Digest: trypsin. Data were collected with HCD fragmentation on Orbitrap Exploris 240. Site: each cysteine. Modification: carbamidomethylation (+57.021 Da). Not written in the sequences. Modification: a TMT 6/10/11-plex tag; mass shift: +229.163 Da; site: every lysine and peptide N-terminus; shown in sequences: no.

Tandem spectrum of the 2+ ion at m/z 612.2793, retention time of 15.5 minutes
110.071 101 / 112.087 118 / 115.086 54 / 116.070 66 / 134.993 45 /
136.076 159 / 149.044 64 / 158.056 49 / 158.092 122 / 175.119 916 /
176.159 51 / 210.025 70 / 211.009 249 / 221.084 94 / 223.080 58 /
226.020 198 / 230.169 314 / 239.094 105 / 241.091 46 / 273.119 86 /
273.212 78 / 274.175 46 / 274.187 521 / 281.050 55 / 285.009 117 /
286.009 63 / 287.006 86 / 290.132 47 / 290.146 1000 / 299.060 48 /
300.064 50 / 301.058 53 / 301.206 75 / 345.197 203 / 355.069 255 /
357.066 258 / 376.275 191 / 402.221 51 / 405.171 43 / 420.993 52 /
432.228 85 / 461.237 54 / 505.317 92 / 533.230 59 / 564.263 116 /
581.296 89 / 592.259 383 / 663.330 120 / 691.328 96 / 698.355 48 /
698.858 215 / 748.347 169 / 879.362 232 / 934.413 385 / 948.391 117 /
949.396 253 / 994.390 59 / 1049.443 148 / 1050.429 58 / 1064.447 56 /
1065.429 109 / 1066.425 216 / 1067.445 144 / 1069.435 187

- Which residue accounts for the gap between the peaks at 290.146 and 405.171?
  It works out to 115.025, which fits aspartate (D) (residue mass 115.027).

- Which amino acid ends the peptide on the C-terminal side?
  R, that is, arginine.

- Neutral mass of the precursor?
  1222.544 Da, the result of (m/z minus 1.00728) times 2.

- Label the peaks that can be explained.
  y1 = 175.119, y2 = 290.146, y3 = 405.171, y5 = 533.230, y8 = 879.362, b1 = 345.197, b2 = 432.228, b3 = 592.259, b4 = 691.328, b5 = 748.347, b7 = 934.413, b8 = 1049.443, y1-NH3 = 158.092, y2-NH3 = 273.119, a3 = 564.263, a4 = 663.330, imm. R-NH3 = 112.087, whole tag = 230.169

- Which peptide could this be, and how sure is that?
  {"DSCVGADDR": "99%"}

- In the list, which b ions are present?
  b1, b2, b3, b4, b5, b7 and b8.